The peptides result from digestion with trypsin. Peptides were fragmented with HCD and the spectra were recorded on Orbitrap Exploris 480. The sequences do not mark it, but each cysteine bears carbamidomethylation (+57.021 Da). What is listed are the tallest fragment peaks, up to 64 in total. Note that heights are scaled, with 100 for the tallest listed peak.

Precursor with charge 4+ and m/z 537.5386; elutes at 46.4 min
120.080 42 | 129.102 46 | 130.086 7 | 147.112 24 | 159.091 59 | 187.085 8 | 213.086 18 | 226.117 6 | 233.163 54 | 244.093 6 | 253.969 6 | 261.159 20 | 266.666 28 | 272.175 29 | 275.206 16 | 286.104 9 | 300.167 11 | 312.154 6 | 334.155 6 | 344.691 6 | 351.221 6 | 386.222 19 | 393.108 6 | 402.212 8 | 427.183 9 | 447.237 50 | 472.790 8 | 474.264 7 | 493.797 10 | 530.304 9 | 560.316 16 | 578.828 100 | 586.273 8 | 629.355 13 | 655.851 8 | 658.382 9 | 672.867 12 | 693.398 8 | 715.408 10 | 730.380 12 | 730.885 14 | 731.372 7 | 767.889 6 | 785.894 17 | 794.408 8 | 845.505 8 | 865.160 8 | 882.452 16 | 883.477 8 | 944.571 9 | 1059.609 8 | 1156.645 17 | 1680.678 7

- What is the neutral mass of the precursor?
  In daltons, 2146.125, from (m/z − 1.00728) × 4.

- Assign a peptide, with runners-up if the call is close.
    LFWIQDSTPDVDKDLVKK (prob. 99%)

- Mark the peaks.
  y10++: 578.828
W immonium: 159.091
a2+: 233.163
b3+: 447.237
y1-H2O+: 129.102
F immonium: 120.080
internal-WI-CO: 272.175
y1+: 147.112
b2+: 261.159
y10+++: 386.222
internal-PD: 213.086
y10+: 1156.645
y14-NH3++: 785.894
b4+: 560.316
y2+: 275.206
y13++ M+1: 730.885
y11++: 629.355
y13++: 730.380
y12++: 672.867
internal-WI: 300.167
y9++: 530.304
y8+: 944.571
y7+: 845.505
y14++: 794.408
y8++: 472.790
y1-NH3+: 130.086
internal-QD: 244.093
internal-PDV: 312.154
internal-FW: 334.155